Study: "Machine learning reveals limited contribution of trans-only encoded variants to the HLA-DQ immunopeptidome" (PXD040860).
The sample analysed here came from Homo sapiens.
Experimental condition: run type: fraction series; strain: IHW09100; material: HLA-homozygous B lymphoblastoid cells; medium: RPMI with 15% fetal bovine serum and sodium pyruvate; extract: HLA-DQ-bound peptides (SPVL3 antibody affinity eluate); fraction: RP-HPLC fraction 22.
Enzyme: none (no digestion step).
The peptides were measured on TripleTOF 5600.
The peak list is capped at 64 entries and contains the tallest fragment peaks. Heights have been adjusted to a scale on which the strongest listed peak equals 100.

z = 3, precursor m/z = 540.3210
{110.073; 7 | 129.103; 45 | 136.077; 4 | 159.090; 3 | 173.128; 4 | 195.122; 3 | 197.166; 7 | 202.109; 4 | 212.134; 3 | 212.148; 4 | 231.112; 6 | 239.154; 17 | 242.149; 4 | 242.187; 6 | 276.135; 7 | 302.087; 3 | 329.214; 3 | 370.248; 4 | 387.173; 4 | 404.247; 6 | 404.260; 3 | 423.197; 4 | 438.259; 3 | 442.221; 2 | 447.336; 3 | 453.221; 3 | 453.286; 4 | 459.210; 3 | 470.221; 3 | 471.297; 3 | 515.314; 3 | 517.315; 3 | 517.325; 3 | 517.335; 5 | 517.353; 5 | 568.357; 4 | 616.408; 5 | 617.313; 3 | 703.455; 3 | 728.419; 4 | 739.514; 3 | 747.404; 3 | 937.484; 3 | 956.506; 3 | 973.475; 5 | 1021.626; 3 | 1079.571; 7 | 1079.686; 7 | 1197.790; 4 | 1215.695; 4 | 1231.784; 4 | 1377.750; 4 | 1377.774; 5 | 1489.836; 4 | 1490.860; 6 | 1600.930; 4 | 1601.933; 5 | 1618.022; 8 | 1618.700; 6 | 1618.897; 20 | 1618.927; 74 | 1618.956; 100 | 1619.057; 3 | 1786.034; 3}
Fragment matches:
  404.247 y4
  517.335 y5 +L
  616.408 y6 +V
  1377.774 y12
  1490.860 y13 +L
  242.187 b2 +KL
  370.248 b3 +Q
  471.297 b4 +T
  728.419 b6 +KE
  438.259 b7++ +F
  1215.695 b10 +QVL
  453.286 b4-H2O
  1618.956 prec
Sequence: KLQTKEFQVLKSLG, high
Chemical formula: C74H127N19O21
Monoisotopic mass: 1617.9454 Da
Bonds covered: 9 of 13
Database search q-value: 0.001
Source protein: Beta-galactoside alpha-2,6-sialyltransferase 1 (ST6GAL1, P15907)
Residues: 39-52
Species: Homo sapiens
Observed mass: 1617.941 Da
Order not shown by the fragments: K5-E6, K11-G14